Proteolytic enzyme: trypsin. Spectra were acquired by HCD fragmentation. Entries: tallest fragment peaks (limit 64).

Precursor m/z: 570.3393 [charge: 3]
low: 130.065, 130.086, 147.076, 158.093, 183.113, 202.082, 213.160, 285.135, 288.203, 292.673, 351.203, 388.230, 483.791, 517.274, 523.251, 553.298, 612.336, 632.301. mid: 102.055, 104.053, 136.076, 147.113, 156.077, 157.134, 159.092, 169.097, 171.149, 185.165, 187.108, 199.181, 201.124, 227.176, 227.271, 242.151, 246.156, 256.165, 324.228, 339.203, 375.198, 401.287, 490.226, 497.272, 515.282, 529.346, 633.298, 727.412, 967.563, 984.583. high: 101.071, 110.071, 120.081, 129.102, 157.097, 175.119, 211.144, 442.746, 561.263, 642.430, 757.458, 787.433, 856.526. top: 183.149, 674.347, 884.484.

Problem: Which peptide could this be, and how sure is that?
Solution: LLSNSPLQVDIQLLR
Confidence: very strong, 99%

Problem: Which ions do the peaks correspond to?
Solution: imm Q (101.071), y1-NH3 (158.093), y1 (175.119), a2 (199.181), b2 (227.176), y2 (288.203), y3 (401.287), y8-H2O++ (483.791), b5-H2O (497.272), b5 (515.282), y4 (529.346), b6 (612.336), y5 (642.430), y6 (757.458), y7 (856.526), y8-NH3 (967.563), y8 (984.583)

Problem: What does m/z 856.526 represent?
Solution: The peak at m/z 856.526 is y7: the last 7 residues (VDIQLLR), charge 1+.

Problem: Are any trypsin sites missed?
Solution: None present.

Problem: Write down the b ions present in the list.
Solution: b2, b5 and b6.

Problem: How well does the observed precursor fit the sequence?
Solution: Computed m/z 570.3367, giving +4.5 ppm error.